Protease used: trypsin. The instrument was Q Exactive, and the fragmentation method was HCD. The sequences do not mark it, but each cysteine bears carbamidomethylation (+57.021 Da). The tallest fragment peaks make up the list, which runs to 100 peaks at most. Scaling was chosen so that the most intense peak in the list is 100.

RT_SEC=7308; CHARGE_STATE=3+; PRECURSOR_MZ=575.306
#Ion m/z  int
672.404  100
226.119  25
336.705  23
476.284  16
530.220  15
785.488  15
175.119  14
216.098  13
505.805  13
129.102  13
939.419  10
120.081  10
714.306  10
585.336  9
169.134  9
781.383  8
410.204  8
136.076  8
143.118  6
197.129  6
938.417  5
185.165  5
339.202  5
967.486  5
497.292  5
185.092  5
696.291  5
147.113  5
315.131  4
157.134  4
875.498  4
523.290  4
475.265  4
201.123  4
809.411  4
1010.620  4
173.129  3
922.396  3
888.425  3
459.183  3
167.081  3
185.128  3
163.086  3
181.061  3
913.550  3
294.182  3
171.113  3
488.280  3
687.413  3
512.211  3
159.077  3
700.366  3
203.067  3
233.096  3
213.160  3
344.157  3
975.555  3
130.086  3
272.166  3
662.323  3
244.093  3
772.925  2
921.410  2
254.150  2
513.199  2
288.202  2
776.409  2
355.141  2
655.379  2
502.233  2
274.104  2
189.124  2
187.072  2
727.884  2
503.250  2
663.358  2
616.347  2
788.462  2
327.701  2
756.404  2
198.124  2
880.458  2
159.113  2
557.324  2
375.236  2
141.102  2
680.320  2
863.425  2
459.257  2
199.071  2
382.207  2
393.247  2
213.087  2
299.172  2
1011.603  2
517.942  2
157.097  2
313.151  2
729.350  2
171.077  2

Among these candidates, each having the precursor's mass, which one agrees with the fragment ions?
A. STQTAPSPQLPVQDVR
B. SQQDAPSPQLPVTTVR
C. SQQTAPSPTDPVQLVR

Answer: B
b and y ions matched: 2 for A, 15 for B and 3 for C.

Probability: 99%
Peaks accounted for: 157.097 int PS-CO, 159.077 int DA-CO, 167.081 int PS-H2O, 169.134 int PV-CO, 173.129 int VT-CO, 175.119 y(1), 185.092 int PS, 187.072 int DA, 197.129 int PV, 198.124 int PQ-CO, 199.071 b(2)-NH3, 201.123 int VT, 216.098 b(2), 226.119 int PQ, 244.093 int QD, 313.151 int SPQ, 315.131 int QDA, 327.701 y(6)-H2O^2+, 336.705 y(6)^2+, 339.202 int PQL, 344.157 b(3), 375.236 y(3), 393.247 y(7)^2+, 410.204 int PSPQ, 459.183 b(4), 459.257 y(4)-NH3, 476.284 y(4), 497.292 y(9)-NH3^2+, 505.805 y(9)^2+, 512.211 b(5)-H2O, 513.199 b(5)-NH3, 523.290 int PSPQL, 530.220 b(5), 655.379 y(6)-NH3, 672.404 y(6), 696.291 b(7)-H2O, 714.306 b(7), 785.488 y(7), 913.550 y(8), 921.410 b(9)-H2O, 922.396 b(9)-NH3, 939.419 b(9)